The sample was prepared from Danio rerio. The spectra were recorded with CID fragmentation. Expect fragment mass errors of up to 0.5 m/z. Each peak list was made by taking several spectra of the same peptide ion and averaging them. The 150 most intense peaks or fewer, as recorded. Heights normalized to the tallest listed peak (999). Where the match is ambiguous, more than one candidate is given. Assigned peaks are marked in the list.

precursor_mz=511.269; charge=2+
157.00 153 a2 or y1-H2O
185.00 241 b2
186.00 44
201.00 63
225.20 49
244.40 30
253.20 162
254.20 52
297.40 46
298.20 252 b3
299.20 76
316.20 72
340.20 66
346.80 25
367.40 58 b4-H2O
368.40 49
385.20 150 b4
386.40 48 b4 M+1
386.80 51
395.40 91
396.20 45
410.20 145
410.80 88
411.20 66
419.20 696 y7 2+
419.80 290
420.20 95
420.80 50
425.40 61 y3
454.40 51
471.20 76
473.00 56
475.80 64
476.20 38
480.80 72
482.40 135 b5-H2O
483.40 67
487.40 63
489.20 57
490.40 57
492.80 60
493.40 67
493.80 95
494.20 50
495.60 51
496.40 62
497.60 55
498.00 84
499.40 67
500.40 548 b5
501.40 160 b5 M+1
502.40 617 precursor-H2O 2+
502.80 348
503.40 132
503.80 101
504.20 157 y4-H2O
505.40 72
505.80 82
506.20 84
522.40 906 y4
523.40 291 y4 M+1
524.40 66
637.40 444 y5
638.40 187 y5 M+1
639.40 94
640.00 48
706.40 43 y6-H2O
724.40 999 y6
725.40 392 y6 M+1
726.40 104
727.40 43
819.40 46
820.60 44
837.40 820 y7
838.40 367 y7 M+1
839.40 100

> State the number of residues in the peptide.
Peptide length = 9 residues.

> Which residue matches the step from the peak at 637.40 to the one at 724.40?
Peak-to-peak difference 87.00; matches serine (S), residue mass 87.03.

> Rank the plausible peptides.
ALLSDPSYR [99%]

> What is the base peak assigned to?
m/z 724.40 is assigned as y6, that is, the last 6 residues (SDPSYR), charge 1+.

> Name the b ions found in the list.
b2, b3, b4 and b5.

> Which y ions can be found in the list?
y3, y4, y5, y6 and y7.

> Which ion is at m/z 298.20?
m/z 298.20 is due to b3, that is, the first 3 residues (ALL), charge 1+.